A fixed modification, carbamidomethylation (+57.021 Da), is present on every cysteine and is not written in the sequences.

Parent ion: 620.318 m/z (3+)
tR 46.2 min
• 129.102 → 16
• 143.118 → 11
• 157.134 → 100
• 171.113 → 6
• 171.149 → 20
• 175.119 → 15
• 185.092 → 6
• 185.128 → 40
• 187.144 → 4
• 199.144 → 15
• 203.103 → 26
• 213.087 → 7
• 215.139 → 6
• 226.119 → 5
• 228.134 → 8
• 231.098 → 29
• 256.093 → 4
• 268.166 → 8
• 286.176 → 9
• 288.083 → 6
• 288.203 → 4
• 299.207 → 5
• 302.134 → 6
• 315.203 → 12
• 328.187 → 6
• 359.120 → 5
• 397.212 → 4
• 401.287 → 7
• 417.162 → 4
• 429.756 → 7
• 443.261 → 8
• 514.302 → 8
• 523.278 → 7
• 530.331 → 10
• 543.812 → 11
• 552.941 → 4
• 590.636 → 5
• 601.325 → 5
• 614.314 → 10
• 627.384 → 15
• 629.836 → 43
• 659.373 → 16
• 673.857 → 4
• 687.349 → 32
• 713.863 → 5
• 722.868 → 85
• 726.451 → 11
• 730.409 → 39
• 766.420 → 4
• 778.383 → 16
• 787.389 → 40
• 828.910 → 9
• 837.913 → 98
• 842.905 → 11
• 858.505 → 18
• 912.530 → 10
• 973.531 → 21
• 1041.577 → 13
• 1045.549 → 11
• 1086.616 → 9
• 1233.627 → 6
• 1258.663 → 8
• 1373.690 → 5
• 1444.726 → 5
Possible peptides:
#1 ALTEADGDLDKAEELLR 0.99
Calculated monoisotopic mass: 1857.9320 Da | Matched intensity: 77% | Backbone bonds with an ion: 15 of 16 | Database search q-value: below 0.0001 | Measured neutral mass: 1857.932 Da
Fragment annotation:
• 129.102 → 16 "unknown"
• 143.118 → 11 "unknown"
• 157.134 → 100 "a2"
• 171.113 → 6 "unknown"
• 171.149 → 20 "unknown"
• 175.119 → 15 "y1"
• 185.092 → 6 "unknown"
• 185.128 → 40 "b2"
• 187.144 → 4 "int. LT-CO"
• 199.144 → 15 "unknown"
• 203.103 → 26 "int. TE-CO"
• 213.087 → 7 "int. TE-H2O"
• 215.139 → 6 "int. LT"
• 226.119 → 5 "unknown"
• 228.134 → 8 "unknown"
• 231.098 → 29 "int. TE"
• 256.093 → 4 "unknown"
• 268.166 → 8 "b3-H2O"
• 286.176 → 9 "b3"
• 288.083 → 6 "int. DGD"
• 288.203 → 4 "y2"
• 299.207 → 5 "unknown"
• 302.134 → 6 "int. TEA"
• 315.203 → 12 "unknown"
• 328.187 → 6 "unknown"
• 359.120 → 5 "int. ADGD"
• 397.212 → 4 "b4-H2O"
• 401.287 → 7 "y3"
• 417.162 → 4 "int. TEAD"
• 429.756 → 7 "y7++"
• 443.261 → 8 "unknown"
• 514.302 → 8 "unknown"
• 523.278 → 7 "unknown"
• 530.331 → 10 "y4"
• 543.812 → 11 "y9++"
• 552.941 → 4 "unknown"
• 590.636 → 5 "unknown"
• 601.325 → 5 "y10++"
• 614.314 → 10 "precursor-H2O+++"
• 627.384 → 15 "unknown"
• 629.836 → 43 "y11++"
• 659.373 → 16 "y5"
• 673.857 → 4 "unknown"
• 687.349 → 32 "y12++"
• 713.863 → 5 "y13-H2O++"
• 722.868 → 85 "y13++"
• 726.451 → 11 "unknown"
• 730.409 → 39 "y6"
• 766.420 → 4 "unknown"
• 778.383 → 16 "y14-H2O++"
• 787.389 → 40 "y14++"
• 828.910 → 9 "y15-H2O++"
• 837.913 → 98 "y15++"
• 842.905 → 11 "unknown"
• 858.505 → 18 "y7"
• 912.530 → 10 "unknown"
• 973.531 → 21 "y8"
• 1041.577 → 13 "unknown"
• 1045.549 → 11 "unknown"
• 1086.616 → 9 "y9"
• 1233.627 → 6 "unknown"
• 1258.663 → 8 "y11"
• 1373.690 → 5 "y12"
• 1444.726 → 5 "y13"

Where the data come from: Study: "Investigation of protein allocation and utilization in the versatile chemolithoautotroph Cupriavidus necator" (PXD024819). The sample material stems from Cupriavidus necator H16. Sample details: strain: H16 (DSM 428); genome: GCA_000009285.2; material: whole cells; setting: chemostat steady state; medium: minimal medium, ammonium limitation (fructose carbon source); dilution rate: 0.20 per hour. The peptides come from proteins digested with trypsin. Measured on Q Exactive HF (HCD).